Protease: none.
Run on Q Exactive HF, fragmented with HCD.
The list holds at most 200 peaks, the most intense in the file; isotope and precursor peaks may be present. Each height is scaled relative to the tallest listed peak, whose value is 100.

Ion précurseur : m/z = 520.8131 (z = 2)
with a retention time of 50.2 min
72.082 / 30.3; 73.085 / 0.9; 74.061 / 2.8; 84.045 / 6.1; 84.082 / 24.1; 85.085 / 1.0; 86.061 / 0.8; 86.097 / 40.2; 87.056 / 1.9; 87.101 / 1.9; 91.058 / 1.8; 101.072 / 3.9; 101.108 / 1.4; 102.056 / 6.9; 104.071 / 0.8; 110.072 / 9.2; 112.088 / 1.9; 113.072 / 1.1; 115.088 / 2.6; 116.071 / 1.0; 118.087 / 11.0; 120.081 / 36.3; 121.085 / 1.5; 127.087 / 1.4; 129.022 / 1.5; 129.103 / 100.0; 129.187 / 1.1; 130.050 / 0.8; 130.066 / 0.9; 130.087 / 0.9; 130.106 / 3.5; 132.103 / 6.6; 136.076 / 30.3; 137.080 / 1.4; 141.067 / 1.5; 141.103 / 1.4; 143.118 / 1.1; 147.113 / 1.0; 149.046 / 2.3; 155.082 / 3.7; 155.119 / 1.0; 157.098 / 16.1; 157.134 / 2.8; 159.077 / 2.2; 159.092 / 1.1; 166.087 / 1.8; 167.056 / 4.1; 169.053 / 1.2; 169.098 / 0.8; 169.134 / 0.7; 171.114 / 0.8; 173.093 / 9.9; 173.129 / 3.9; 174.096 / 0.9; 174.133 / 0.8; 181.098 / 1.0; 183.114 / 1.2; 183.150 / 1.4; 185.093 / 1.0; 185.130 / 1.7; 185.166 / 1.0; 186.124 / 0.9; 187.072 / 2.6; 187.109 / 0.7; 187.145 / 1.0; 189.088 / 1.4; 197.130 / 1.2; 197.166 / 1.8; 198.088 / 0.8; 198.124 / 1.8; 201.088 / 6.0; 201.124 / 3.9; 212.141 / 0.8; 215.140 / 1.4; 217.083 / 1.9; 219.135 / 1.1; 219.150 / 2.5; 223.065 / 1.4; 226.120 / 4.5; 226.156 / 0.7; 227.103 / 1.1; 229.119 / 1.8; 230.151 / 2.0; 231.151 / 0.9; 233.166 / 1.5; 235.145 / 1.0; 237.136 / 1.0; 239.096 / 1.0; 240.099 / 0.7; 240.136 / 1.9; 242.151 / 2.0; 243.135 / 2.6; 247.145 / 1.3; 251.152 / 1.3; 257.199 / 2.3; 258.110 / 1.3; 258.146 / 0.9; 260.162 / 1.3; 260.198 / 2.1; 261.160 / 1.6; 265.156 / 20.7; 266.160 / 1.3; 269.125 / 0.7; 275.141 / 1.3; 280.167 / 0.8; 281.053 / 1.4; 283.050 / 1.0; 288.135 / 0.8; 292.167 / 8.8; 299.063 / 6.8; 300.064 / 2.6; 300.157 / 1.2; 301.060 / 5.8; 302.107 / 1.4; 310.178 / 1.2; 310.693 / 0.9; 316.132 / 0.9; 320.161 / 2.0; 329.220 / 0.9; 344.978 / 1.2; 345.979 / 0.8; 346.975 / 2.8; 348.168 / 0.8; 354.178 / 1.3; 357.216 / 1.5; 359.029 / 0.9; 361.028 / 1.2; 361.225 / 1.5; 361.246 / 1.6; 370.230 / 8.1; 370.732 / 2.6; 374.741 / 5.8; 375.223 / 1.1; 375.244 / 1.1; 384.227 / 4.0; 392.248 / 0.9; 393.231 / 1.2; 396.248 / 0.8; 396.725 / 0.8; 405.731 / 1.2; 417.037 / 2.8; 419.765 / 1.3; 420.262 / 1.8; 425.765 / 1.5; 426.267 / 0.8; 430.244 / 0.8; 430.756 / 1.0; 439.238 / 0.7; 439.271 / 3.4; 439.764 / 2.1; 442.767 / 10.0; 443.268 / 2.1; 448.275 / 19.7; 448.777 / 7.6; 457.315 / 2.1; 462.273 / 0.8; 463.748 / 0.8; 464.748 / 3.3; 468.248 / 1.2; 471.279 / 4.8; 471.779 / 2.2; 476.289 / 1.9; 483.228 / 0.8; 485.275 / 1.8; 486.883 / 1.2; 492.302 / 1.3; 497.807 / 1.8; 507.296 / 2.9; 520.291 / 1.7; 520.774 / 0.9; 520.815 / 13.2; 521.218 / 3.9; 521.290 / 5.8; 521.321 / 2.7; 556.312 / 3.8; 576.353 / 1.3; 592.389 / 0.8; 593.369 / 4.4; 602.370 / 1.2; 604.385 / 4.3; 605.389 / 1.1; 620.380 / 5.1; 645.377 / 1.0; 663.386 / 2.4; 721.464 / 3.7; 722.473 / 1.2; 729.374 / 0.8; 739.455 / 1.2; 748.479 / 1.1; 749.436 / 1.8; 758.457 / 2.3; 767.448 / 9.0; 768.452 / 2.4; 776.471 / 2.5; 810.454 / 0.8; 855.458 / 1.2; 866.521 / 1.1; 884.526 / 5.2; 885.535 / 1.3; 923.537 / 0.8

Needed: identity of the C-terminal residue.
Valine, V.

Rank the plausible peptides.
1) GVYKKSIFV, high, 99%

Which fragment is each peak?
72.082	immonium V
73.085	immonium V iso1
84.082	immonium K-NH3
85.085	immonium K-NH3 iso1
86.097	immonium L/I
87.101	immonium L/I iso1
101.108	immonium K
118.087	y1
120.081	immonium F
121.085	immonium F iso1
129.103	a2
136.076	immonium Y
137.080	immonium Y iso1
157.098	b2
173.129	int(SI-CO)
174.133	int(SI-CO) iso1
183.114	int(SI-H2O)
201.124	int(SI)
233.166	int(IF-CO)
247.145	y2-H2O
257.199	int(KK)
261.160	int(IF)
265.156	y2
266.160	y2 iso1
280.167	b5-NH3^2+
292.167	a3
320.161	b3
329.220	int(KSI)
420.262	int(YKK)
430.244	b4-H2O
442.767	y7^2+
443.268	y7^2+ iso1
457.315	int(KKSI)
462.273	b8^2+
476.289	int(KSIF)
492.302	y8^2+
507.296	int(YKKS)
520.815	parent^2+
521.321	parent^2+ iso1
576.353	b5
593.369	y5
645.377	b6-H2O
663.386	b6
721.464	y6
722.473	y6 iso1
748.479	a7
758.457	b7-H2O
776.471	b7
866.521	y7-H2O
884.526	y7
885.535	y7 iso1
923.537	b8

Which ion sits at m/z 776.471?
The peak at m/z 776.471 belongs to b7, i.e. the first 7 residues (GVYKKSI), charge 1+.

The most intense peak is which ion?
The peak at m/z 129.103 is the ion a2, which here means the first 2 residues (GV), charge 1+, minus CO.